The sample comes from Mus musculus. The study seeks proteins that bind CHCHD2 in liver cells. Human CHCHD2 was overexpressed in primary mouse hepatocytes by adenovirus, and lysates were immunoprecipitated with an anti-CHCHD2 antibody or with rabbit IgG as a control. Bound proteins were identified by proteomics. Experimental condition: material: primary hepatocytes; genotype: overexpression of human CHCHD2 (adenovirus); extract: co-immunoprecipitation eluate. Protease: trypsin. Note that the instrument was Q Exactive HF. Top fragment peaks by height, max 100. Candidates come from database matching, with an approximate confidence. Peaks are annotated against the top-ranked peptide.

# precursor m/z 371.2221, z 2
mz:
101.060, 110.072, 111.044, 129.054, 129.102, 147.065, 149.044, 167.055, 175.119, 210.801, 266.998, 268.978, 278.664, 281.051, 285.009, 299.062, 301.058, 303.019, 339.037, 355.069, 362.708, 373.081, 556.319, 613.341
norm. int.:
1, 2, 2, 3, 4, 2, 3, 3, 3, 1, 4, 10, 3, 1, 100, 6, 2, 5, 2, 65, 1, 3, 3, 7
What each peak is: 175.119 is y1 +R; 556.319 is y5; 278.664 is y5^2; 613.341 is y6 +G; 362.708 is precursor-NH3^2
ID: KGPQGVR
P(correct): 0.90
PTMs: none; Chemical formula: C31H56N12O9; Precursor error: +0.4 ppm; Intensity explained: 7%; Protein: Keratin, type I cytoskeletal 18 (Krt18, P05784); Precursor neutral mass: 740.430 Da; Order not fixed by the main ion series: P3-V6